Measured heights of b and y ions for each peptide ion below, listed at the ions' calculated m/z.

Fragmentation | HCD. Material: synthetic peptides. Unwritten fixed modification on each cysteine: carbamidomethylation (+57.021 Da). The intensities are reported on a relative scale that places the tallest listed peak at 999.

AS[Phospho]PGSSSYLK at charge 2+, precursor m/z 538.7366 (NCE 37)
147.11 280 y1+
239.04 80 b2+
260.20 190 y2+
419.72 110 y8++
423.26 70 y3+
510.29 60 y4+
597.32 160 y5+
684.36 220 y6+
741.38 999 y7+
838.43 130 y8+

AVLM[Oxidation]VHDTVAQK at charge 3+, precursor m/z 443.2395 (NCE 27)
147.11 60 y1+
171.11 170 b2+
275.17 30 y2+
346.21 40 y3+
399.71 60 y7++
445.28 10 y4+
449.24 70 y8++
522.76 180 y9++
546.32 40 y5+
579.30 999 y10++
628.84 90 y11++
661.35 80 y6+
798.41 100 y7+
883.43 50 b8+
897.48 90 y8+

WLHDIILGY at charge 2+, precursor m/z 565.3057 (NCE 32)
182.08 999 y1+
239.10 999 y2+
300.17 20 b2+
333.17 10 b5++
352.19 110 y3+
389.72 10 b6++
437.23 120 b3+
552.26 410 b4+
665.34 749 b5+
778.42 689 b6+
891.51 170 b7+
948.53 100 b8+

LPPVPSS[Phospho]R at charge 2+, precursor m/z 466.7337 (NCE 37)
175.12 999 y1+
211.14 849 b2+
308.20 190 b3+
526.20 400 y4+
722.32 370 y6+

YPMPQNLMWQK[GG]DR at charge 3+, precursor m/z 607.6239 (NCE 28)
175.12 100 y1+
261.12 90 b2+
290.15 110 y2+
330.67 40 y4++
423.71 260 y5++
489.23 80 y6++
532.28 470 y3+
617.28 70 b5+
660.34 669 y4+
715.35 410 y10++
731.32 519 b6+
780.87 190 y11++
829.40 130 y12++
844.40 519 b7+
846.42 999 y5+
975.44 460 b8+
977.46 240 y6+
1161.52 50 b9+

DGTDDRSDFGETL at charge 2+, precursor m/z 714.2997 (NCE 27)
132.10 150 y1+
173.06 30 b2+
233.15 999 y2+
274.10 50 b3+
362.19 20 y3+
389.13 20 b4+
419.21 10 y4+
505.20 20 b9++
533.71 70 b10++
566.28 20 y5+
598.23 170 b11++
648.75 180 b12++
660.26 40 b6+
747.29 50 b7+
862.32 180 b8+
924.44 20 y8+
1009.39 220 b9+
1039.47 20 y9+
1066.41 180 b10+
1154.50 40 y10+
1195.45 709 b11+
1296.50 70 b12+

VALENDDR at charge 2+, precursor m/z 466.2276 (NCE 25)
171.11 579 b2+
175.12 50 y1+
284.20 100 b3+
290.15 120 y2+
381.17 430 y6++
405.17 50 y3+
413.24 30 b4+
416.69 80 y7++
519.22 370 y4+
642.31 10 b6+
648.26 599 y5+
761.34 999 y6+
832.38 420 y7+

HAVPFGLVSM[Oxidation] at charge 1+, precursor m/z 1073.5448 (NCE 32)
209.10 589 b2+
253.09 220 y2+
308.17 709 b3+
522.26 130 y5+
552.29 240 b5+
609.31 160 b6+
722.40 480 b7+
766.38 999 y7+
821.47 410 b8+
865.45 160 y8+

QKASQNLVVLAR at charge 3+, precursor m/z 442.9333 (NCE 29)
175.12 150 y1+
229.66 30 y4++
246.16 80 y2+
328.20 30 b3+
329.17 140 b6++
359.24 250 y3+
385.71 60 b7++
415.23 30 b4+
458.31 999 y4+
543.29 140 b5+
557.38 759 y5+
657.33 470 b6+
670.46 50 y6+
770.42 230 b7+
784.50 20 y7+
869.48 50 b8+

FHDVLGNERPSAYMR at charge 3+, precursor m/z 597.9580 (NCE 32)
175.12 40 y1+
285.13 260 b2+
400.16 80 b3+
440.73 40 y7++
499.23 20 b4+
590.78 110 y10++
647.32 160 y11++
696.86 310 y12++
724.34 70 y6+
754.37 999 y13++
822.90 30 y14++

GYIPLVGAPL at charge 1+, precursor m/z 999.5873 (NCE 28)
221.09 50 b2+
229.15 310 y2+
300.19 50 y3+
334.18 110 b3+
357.21 20 y4+
431.23 150 b4+
456.28 120 y5+
544.31 150 b5+
643.38 420 b6+
666.42 889 y7+
700.40 140 b7+
771.44 999 b8+
779.50 60 y8+
868.49 50 b9+

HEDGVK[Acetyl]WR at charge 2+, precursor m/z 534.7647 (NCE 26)
175.12 70 y1+
267.11 689 b2+
361.20 60 y2+
382.14 140 b3+
439.16 10 b4+
466.24 10 y7++
531.30 130 y3+
538.23 80 b5+
630.37 40 y4+
687.39 360 y5+
708.33 80 b6+
802.42 999 y6+
894.41 40 b7+
931.46 769 y7+

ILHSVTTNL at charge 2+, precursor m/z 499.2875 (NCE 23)
132.10 593 y1+
246.14 593 y2+
326.19 94 b6++
347.19 94 y3+
364.23 94 b3+
433.74 656 b8++
442.75 125 y8++
448.24 125 y4+
451.27 94 b4+
550.33 250 b5+
651.38 531 b6+
752.43 437 b7+
866.47 999 b8+
884.48 125 y8+